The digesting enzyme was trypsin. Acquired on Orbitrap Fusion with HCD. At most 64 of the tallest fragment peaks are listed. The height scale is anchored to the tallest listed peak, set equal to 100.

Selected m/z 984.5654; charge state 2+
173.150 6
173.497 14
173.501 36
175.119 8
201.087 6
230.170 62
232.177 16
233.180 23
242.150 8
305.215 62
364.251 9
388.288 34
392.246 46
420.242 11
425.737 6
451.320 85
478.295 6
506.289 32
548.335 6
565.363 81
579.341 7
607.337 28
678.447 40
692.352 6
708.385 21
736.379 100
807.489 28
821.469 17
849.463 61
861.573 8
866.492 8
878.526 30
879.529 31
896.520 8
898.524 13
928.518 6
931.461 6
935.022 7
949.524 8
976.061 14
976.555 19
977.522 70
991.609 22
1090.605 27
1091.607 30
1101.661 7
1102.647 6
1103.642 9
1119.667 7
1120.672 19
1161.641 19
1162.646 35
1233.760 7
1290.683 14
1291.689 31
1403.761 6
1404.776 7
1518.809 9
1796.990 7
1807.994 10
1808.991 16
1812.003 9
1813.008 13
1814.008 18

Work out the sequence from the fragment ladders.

Taking the precursor at m/z 984.5654 with its charge of 2+, we get a neutral mass of 1967.116 Da.

The y series is read from the C-terminus and starts from water plus a proton (19.018):
y1 451.320: +432.302 = K(+304.21)
y2 565.363: +114.043 = N
y3 678.447: +113.084 = L/I
y4 807.489: +129.042 = E
y5 878.526: +71.037 = A
y6 991.609: +113.083 = L/I
y7 1119.667: +128.058 = Q
Whole peptide (MH+) minus the last y ion: 848.46 = a gap (residues unknown)

Start at 1.007 (a proton) and follow the b series from the N-terminus:
b1 392.246: +391.239 = S with the terminal +304.21
b2 506.289: +114.043 = N
b3 607.337: +101.048 = T
b4 736.379: +129.042 = E
b5 849.463: +113.084 = L/I
b6 977.522: +128.059 = Q
b7 1090.605: +113.083 = L/I
b8 1161.641: +71.036 = A
b9 1290.683: +129.042 = E
b10 1403.761: +113.078 = L/I
Subtract the last b ion from the whole peptide (MH+, less water): 546.35 = possibly K(+304.21) + N

(+304.21)-SNTEIQLAEINK(+304.21) is the matched peptide, and its calculated mass is 1967.118 Da. The ladders do not distinguish L from I.

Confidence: firm
Ions assigned:
y1: 451.320
y2: 565.363
y3: 678.447
y4: 807.489
y5: 878.526
y6: 991.609
y7: 1119.667
b1: 392.246
b2: 506.289
b3: 607.337
b4: 736.379
b5: 849.463
b6: 977.522
b7: 1090.605
b8: 1161.641
b9: 1290.683
b10: 1403.761
y2-NH3: 548.335
y7-H2O: 1101.661
y7-NH3: 1102.647
a1: 364.251
a2: 478.295
a3: 579.341
a4: 708.385
a5: 821.469
a6: 949.524
precursor-NH3^2+: 976.061
internal AE: 201.087
internal IQ: 242.150
cleaved tag: 305.215
y5 13C: 879.529
precursor-NH3^2+ 13C: 976.555
b7 13C: 1091.607
b10 13C: 1404.776